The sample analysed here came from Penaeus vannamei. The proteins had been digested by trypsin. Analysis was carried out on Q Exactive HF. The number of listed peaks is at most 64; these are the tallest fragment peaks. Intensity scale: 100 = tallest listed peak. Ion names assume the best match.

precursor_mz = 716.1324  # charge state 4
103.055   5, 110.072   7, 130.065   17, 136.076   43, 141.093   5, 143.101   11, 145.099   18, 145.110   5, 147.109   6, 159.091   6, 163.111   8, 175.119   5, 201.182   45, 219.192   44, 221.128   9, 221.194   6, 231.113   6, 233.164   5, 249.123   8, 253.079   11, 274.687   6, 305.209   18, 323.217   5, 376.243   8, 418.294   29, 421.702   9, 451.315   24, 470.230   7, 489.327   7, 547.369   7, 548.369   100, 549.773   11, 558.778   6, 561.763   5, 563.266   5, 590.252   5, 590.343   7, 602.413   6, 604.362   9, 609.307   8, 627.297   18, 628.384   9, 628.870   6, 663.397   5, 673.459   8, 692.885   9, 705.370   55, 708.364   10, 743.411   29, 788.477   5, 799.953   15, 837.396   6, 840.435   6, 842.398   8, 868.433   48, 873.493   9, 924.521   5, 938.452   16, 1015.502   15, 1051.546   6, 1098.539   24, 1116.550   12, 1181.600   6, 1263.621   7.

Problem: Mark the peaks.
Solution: y1 = 451.315, y2 = 548.369, y2++ = 274.687, y3 = 663.397, y6++ = 692.885, y7++ = 743.411, y8++ = 799.953, y9++ = 873.493, b1 = 418.294, b3 = 590.343, b4 = 705.370, b5 = 868.433, b6 = 1015.502, b7 = 1116.550, b8 = 1263.621, b7-H2O = 1098.539, a5 = 840.435, FT-CO internal = 221.128, FT-H2O internal = 231.113, FT internal = 249.123, C(cam)K(itraq8)D internal = 708.364, imm Y = 136.076, tag ion = 305.209

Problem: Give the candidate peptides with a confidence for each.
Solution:
- (itraq8)-IGDDYFTFITEC(cam)K(itraq8)DPK(itraq8) [0.99]